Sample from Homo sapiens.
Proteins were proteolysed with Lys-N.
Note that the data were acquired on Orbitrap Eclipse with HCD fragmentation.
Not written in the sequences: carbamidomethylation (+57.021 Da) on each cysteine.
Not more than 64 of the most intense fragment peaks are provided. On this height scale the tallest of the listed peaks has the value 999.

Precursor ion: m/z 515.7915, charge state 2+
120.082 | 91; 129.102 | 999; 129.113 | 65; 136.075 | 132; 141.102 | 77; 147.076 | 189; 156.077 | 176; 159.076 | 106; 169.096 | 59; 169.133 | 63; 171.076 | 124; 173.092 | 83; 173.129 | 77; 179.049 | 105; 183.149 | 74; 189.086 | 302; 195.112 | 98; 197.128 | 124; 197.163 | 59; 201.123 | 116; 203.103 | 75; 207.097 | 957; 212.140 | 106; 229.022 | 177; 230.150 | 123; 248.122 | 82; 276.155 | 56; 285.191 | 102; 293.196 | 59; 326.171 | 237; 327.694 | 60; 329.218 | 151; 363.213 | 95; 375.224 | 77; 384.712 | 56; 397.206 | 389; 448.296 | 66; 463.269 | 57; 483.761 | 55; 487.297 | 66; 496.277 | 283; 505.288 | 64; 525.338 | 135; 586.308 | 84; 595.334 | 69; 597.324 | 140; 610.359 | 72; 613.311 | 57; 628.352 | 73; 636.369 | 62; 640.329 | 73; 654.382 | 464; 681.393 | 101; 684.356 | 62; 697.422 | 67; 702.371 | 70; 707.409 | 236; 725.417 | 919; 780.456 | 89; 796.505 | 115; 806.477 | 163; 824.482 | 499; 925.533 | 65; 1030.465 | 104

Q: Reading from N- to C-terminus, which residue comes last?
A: S (serine).

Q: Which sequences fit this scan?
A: KTVPVEAVTS [high]

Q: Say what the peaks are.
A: int. VP-CO 169.133, int. TV-CO 173.129, y2-H2O 189.086, int. VP 197.128, int. TV 201.123, y2 207.097, b2-H2O 212.140, b2 230.150, int. PVE 326.171, b6++ 327.694, b3 329.218, b7++ 363.213, int. PVEA 397.206, b9++ 463.269, int. PVEAV 496.277, b5 525.338, int. PVEAVT 597.324, b6-H2O 636.369, b6 654.382, y7-H2O 684.356, a7 697.422, y7 702.371, b7-H2O 707.409, b7 725.417, b8-H2O 806.477, b8 824.482, b9 925.533

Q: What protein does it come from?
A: Src substrate cortactin (CTTN, Q14247), residues 336 to 345.

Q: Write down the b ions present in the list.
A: b2, b3, b5, b6, b7, b8 and b9.

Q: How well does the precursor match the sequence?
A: Error -2.1 ppm vs. calculated m/z 515.7926.

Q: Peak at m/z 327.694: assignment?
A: The peak at m/z 327.694 comes from b6++, that is, the first 6 residues (KTVPVE), charge 2+.